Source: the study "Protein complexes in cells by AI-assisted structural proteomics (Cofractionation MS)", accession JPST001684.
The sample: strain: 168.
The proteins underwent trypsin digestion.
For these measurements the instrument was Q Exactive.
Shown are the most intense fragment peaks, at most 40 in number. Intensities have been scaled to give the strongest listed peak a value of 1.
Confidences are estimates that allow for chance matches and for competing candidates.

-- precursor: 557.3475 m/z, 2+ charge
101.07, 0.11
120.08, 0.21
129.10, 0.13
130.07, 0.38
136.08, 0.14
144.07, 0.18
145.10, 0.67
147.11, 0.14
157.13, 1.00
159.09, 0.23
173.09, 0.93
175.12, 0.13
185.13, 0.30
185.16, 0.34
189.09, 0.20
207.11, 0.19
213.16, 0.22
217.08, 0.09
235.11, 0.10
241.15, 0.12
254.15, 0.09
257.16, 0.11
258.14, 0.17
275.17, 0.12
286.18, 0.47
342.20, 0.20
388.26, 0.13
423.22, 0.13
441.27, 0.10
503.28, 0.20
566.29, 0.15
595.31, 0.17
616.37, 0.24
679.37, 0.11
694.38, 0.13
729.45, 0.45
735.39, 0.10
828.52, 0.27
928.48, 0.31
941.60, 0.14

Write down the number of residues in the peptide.
Residue count: 10.

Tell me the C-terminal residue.
Lysine [K].

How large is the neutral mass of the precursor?
In daltons, 1112.680, from (m/z − 1.00728) × 2.

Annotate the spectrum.
147.11 y1 | 275.17 y2 | 388.26 y3 | 503.28 y4 | 616.37 y5 | 729.45 y6 | 828.52 y7 | 941.60 y8 | 173.09 b2 | 286.18 b3 | 129.10 y1-H2O | 257.16 y2-H2O | 258.14 y2-NH3 | 145.10 a2 | 157.13 int. AL-CO | 185.13 int. AL | 185.16 int. LV-CO | 213.16 int. LV | 342.20 int. IID | 441.27 int. VIID | 101.07 immonium Q

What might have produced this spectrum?
TALVIIDLQK
Certainty: 0.99
Next best: n/a

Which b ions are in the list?
b2 and b3.